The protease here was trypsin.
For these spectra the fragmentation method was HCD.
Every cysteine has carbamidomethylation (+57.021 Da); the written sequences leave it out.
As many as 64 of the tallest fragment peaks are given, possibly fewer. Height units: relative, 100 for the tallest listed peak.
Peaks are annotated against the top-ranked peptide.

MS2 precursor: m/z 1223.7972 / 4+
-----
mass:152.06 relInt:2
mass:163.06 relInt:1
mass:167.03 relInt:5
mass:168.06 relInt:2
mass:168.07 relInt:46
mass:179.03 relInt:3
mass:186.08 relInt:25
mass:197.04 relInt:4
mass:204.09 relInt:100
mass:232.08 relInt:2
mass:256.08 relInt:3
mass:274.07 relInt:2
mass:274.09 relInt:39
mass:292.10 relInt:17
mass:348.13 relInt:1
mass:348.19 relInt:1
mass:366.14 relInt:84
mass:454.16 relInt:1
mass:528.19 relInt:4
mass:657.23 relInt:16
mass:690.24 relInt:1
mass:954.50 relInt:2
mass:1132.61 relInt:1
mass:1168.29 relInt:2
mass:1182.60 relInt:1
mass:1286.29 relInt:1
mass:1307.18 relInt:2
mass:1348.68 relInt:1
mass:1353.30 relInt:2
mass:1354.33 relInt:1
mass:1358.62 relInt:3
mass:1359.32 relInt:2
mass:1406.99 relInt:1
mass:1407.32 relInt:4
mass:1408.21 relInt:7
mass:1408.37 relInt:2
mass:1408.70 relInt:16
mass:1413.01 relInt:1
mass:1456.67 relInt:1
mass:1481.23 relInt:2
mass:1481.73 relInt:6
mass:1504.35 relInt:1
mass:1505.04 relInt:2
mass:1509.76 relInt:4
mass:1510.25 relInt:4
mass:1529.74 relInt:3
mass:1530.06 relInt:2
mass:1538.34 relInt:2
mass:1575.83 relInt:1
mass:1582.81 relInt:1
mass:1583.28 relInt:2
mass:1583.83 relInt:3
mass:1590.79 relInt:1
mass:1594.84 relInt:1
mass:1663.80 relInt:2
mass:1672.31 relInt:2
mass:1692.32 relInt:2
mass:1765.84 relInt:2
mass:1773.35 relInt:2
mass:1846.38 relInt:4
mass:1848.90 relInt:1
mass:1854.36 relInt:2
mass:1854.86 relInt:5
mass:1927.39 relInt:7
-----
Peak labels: none made
Interpretation: not identified